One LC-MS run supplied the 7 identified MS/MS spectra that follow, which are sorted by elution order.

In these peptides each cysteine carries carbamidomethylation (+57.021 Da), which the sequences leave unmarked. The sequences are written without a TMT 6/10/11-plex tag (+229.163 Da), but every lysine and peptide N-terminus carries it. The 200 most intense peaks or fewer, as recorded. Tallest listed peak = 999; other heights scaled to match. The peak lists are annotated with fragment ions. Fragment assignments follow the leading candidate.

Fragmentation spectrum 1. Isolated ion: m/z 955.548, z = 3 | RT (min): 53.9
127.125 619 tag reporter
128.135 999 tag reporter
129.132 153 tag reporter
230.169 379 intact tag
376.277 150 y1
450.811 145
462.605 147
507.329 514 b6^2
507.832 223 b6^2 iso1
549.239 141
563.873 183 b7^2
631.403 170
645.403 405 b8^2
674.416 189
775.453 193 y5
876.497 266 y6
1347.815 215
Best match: KAGIANLYGIAGSTNVTGDQVK
Chance of being right: 90%
Alternative assignments: none close
Molecular formula: C118[13C]12H217N30[15N]3O38
Monoisotopic mass: 2863.6376 Da
Bonds covered: 6 of 21

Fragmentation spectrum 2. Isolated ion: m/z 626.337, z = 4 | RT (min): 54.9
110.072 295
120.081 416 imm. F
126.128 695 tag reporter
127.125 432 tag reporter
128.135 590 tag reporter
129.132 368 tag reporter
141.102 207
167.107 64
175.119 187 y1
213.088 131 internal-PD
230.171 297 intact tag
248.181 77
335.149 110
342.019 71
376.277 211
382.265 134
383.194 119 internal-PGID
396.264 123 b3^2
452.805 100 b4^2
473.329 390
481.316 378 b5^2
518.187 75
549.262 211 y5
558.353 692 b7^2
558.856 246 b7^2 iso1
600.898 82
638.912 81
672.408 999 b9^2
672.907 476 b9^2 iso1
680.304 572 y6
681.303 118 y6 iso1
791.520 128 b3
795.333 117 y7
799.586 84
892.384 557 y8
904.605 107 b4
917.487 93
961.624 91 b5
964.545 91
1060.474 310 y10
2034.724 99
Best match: KGFIGPGIDVPAPDMSTGER
Chance of being right: 99%
Alternative assignments: none close
Molecular formula: C105[13C]8H182N26[15N]2O33S
Monoisotopic mass: 2501.3354 Da
Bonds covered: 11 of 19

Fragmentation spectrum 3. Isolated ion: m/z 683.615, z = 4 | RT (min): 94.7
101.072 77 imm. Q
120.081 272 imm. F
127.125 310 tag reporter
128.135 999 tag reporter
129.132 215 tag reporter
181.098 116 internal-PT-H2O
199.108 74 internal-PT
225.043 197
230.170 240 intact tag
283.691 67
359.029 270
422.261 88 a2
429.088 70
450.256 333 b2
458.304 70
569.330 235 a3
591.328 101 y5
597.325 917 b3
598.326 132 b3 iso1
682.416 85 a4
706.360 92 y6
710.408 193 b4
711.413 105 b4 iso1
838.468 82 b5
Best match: GYFIQPTVFGDVKDDMTIAR
Chance of being right: 90%
Alternative assignments: none close
Molecular formula: C119[13C]8H197N27[15N]2O35S
Monoisotopic mass: 2730.4457 Da
Bonds covered: 6 of 19

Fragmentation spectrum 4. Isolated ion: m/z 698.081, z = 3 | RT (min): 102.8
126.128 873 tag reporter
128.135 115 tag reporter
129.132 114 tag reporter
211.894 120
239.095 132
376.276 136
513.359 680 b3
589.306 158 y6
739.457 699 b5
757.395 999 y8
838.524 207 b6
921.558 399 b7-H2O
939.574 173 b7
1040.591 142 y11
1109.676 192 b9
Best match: LGLPEVTLGILPAAGGTQR
Chance of being right: 90%
Alternative assignments: none close
Molecular formula: C91[13C]4H163N24[15N]O27
Monoisotopic mass: 2091.2255 Da
Bonds covered: 8 of 18

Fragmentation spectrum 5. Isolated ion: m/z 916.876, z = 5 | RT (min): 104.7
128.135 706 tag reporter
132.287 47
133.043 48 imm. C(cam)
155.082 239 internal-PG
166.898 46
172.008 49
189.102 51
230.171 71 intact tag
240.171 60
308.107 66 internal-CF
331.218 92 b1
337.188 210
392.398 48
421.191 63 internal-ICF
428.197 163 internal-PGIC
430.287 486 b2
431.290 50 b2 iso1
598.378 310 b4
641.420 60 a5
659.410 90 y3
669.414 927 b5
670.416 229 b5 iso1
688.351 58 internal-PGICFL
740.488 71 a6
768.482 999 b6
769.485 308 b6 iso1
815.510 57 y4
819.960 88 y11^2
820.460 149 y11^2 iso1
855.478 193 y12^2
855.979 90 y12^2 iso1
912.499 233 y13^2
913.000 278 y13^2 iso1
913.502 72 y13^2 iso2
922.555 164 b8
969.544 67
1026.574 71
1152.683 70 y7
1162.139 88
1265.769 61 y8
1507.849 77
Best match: TVPAAVPGICFLSGGQSEEEASLNLNAMNQLSLHRPWK
Chance of being right: 90%
Alternative assignments: none close
Molecular formula: C196[13C]8H325N53[15N]2O60S2
Monoisotopic mass: 4579.3721 Da
Bonds covered: 13 of 37

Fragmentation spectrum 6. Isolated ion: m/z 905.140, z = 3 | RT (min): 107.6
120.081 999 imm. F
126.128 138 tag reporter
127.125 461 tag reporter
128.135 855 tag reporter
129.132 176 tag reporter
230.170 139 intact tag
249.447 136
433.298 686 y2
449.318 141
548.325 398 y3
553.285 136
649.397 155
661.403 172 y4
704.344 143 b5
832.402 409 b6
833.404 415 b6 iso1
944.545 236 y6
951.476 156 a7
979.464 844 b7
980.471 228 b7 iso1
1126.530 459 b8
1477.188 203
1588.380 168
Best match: DTNGSQFFITTVQTPWLDGK
Chance of being right: 90%
Alternative assignments: none close
Molecular formula: C118[13C]8H191N27[15N]2O37
Monoisotopic mass: 2712.4165 Da
Bonds covered: 8 of 19

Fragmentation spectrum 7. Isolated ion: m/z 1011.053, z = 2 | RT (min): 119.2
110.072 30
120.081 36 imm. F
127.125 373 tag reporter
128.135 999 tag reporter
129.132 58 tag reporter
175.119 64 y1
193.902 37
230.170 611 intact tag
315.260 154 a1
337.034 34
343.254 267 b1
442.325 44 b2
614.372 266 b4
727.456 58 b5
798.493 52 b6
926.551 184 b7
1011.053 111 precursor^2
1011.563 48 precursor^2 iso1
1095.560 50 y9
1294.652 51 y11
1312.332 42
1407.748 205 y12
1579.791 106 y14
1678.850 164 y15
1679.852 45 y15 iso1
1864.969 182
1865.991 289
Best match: IVGDLAQFMVQNSLTR
Chance of being right: 90%
Alternative assignments: none close
Molecular formula: C86[13C]4H150N23[15N]O26S
Monoisotopic mass: 2020.0978 Da
Bonds covered: 7 of 15

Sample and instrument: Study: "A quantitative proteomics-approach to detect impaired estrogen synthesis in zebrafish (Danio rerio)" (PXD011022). Sample origin: Danio rerio. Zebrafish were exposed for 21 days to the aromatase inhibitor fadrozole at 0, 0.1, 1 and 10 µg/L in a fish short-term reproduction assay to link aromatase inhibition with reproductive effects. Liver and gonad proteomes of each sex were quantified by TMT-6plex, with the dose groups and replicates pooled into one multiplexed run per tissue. The sample: material: liver; time: 21 days exposure. Proteins were cut into peptides with trypsin. The instrument in this experiment was Q Exactive.